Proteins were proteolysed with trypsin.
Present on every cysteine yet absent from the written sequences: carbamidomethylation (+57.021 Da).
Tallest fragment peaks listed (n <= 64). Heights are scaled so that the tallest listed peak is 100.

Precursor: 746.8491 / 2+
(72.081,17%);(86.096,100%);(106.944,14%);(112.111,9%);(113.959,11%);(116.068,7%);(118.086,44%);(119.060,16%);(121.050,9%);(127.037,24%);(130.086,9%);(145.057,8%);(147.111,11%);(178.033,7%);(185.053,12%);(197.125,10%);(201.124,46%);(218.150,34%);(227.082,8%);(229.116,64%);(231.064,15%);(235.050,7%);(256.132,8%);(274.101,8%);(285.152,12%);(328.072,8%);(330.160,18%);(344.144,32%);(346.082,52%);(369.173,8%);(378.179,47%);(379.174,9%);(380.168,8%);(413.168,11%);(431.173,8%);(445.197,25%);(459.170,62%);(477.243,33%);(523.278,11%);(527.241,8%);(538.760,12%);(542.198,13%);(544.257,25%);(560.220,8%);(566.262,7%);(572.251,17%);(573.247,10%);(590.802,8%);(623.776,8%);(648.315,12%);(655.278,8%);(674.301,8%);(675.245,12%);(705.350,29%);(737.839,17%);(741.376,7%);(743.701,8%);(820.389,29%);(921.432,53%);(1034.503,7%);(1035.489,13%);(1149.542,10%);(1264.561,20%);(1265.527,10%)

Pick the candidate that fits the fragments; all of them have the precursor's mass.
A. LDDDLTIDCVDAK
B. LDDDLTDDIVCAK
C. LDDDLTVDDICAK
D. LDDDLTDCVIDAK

Final answer: B, LDDDLTDDIVCAK. Matches among the b and y ions: 11 for A, 14 for B, 12 for C and 12 for D.

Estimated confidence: 99%
Peak annotations:
ion	m/z
y1	147.111
y2	218.150
y3	378.179
y4	477.243
y6	705.350
y7	820.389
y8	921.432
y9	1034.503
y10	1149.542
y11	1264.561
b2	229.116
b3	344.144
b4	459.170
b5	572.251
y1-NH3	130.086
y10-H2O(2+)	566.262
y11-H2O(2+)	623.776
b6-H2O	655.278
a2	201.124
a4	431.173
a5	544.257
p-H2O(2+)	737.839
immonium V	72.081
immonium L/I	86.096